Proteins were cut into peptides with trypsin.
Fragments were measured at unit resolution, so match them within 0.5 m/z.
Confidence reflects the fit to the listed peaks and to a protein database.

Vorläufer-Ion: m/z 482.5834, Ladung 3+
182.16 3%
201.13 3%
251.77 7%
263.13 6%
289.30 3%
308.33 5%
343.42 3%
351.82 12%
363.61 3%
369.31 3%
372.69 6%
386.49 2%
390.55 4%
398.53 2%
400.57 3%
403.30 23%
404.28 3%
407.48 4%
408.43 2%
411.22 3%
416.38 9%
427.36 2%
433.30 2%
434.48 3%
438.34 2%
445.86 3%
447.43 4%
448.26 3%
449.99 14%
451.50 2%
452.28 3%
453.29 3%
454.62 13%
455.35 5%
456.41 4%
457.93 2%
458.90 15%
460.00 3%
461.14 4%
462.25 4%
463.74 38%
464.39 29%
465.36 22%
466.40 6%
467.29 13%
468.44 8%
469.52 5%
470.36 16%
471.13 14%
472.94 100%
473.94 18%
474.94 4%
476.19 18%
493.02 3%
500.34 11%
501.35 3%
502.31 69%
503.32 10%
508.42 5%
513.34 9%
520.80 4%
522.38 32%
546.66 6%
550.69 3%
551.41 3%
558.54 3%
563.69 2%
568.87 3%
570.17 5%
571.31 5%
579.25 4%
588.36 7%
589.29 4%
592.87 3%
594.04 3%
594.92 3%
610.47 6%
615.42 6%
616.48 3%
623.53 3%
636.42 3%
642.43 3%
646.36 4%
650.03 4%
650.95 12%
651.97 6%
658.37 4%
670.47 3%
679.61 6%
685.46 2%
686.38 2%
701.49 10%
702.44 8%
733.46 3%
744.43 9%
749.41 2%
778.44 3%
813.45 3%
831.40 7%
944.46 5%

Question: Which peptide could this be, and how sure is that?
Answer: LRDETESIVNNR (0.99)

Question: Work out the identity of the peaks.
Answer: 289.30 y2, 403.30 y3, 502.31 y4, 351.82 y6++, 744.43 b6, 944.46 b8, 472.94 b8++, 522.38 b9++, 463.74 b8-H2O++, 513.34 b9-H2O++, 416.38 y7++ or b7++, 404.28 y3 13C, 503.32 y4 13C

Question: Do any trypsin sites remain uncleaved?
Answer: The chain stayed uncut after R2, which makes 1.

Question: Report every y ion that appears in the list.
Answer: y2, y3, y4 and y6.

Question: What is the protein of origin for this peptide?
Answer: Dynamin (A0A8W8LHN7), residues 453 to 464 (other genes whose proteins hold it: 3).

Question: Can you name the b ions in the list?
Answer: b6, b8 and b9.